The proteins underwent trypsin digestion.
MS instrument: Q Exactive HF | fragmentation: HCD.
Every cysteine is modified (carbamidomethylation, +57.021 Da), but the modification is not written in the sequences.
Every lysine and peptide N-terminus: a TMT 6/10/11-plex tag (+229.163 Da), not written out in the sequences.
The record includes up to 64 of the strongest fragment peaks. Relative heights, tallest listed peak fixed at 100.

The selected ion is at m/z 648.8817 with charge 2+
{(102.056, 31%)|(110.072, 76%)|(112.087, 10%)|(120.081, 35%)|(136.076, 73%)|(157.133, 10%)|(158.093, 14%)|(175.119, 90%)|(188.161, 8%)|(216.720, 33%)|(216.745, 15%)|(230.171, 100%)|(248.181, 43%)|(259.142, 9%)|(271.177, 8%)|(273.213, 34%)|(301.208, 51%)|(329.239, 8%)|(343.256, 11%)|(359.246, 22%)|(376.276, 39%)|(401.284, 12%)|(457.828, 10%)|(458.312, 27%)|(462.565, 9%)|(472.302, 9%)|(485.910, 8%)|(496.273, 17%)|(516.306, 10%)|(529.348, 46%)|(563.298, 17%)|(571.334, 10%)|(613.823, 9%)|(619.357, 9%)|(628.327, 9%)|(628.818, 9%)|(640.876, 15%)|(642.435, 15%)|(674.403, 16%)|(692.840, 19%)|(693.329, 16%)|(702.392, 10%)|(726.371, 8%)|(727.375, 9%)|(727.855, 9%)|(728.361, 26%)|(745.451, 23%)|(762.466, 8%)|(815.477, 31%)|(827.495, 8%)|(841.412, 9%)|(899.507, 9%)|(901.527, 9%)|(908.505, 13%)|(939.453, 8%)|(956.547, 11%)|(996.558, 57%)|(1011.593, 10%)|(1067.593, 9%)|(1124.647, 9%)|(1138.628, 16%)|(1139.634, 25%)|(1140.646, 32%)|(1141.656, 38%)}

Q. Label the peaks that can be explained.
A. 175.119 y1 +R; 899.507 y7; 996.558 y8 +P; 301.208 b1 +A; 674.403 b4 +PYI; 745.451 b5 +A; 908.505 b6 +Y; 158.093 y1-NH3; 259.142 y2-NH3; 273.213 a1; 112.087 Imm-R-NH3; 136.076 Imm-Y; 230.171 intact tag

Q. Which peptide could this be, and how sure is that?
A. APYIAYLTR
Posterior probability: 99%
Runners-up: nothing close

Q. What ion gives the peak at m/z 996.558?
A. Assignment for m/z 996.558: y8, i.e. the last 8 residues (PYIAYLTR), charge 1+.

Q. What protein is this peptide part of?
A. GTPase activating protein and VPS9 domains 1 (Gapvd1, A0A8I5Y674), residues 1190 to 1198.

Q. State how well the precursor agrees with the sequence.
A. m/z (calc) = 648.8793; error = +3.7 ppm.

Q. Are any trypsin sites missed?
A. None were missed.